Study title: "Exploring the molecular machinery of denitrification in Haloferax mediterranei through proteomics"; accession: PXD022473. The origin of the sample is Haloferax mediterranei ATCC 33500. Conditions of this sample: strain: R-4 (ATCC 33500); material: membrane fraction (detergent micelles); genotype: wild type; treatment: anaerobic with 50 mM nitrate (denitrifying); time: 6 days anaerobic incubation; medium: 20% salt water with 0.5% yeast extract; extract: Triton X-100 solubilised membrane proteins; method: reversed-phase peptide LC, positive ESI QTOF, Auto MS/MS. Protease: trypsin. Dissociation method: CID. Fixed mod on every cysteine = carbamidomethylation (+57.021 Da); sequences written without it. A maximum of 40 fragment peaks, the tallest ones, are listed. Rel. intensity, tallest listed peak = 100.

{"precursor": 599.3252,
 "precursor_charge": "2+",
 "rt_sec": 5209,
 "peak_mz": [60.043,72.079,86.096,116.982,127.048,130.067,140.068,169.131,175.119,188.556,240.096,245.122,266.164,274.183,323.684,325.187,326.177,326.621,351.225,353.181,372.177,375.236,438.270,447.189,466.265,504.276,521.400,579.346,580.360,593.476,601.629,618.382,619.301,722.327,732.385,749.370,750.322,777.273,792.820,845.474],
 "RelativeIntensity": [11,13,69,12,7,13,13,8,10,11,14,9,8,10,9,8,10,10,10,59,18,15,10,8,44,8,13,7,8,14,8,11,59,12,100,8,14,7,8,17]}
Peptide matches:
1. (-17.03)-QQLIIDELSR, secure, 99%
Error: -3.5 ppm
Intensity explained: 63%
Bonds covered: 7 of 9
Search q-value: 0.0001
Organism: Haloferax mediterranei
Order not fixed by the main ion series: Q1-Q2, L8-S9
Peak annotations: 175.119 -> y1 +R; 375.236 -> y3 +LS; 504.276 -> y4 +E; 619.301 -> y5 +D; 732.385 -> y6 +I; 845.474 -> y7 +I; 240.096 -> b2 +(-17.03)-QQ; 353.181 -> b3 +L; 466.265 -> b4 +I; 579.346 -> b5 +I; 245.122 -> y2-NH3; 325.187 -> a3; 438.270 -> a4; 60.043 -> immonium S; 86.096 -> immonium L/I